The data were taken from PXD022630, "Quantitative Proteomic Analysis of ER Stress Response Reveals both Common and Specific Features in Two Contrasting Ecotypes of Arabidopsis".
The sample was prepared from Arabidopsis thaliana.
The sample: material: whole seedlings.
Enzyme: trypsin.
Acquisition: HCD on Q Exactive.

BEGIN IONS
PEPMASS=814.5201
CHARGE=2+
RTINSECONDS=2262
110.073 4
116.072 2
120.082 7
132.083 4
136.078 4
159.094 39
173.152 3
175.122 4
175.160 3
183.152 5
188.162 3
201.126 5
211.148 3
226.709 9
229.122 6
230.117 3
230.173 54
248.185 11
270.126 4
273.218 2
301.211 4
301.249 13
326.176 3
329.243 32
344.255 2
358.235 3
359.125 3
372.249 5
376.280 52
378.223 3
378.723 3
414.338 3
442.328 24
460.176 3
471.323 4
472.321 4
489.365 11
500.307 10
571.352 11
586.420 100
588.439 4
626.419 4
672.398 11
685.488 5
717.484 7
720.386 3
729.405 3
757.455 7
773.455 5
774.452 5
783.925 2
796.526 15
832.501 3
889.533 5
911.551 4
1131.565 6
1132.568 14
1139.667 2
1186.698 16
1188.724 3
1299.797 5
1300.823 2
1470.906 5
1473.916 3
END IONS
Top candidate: [TMT6plex]-VLPSIGN[Deamidated]EVLK[TMT6plex]
ID confidence: 99%
Explained intensity: 42%
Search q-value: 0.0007
Precursor neutral mass: 1627.026 Da
Order not fixed by the main ion series: P3-S4
Matched peaks: 230.173 (tag ion), 301.249 (a1), 329.243 (b1), 376.280 (y1), 414.338 (a2), 442.328 (b2), 489.365 (y2), 588.439 (y3), 626.419 (b4), 717.484 (y4), 796.526 (b6), 832.501 (y5), 889.533 (y6), 911.551 (b7), 1139.667 (b9), 1186.698 (y9), 1299.797 (y10), 1300.823 (y10 isotope)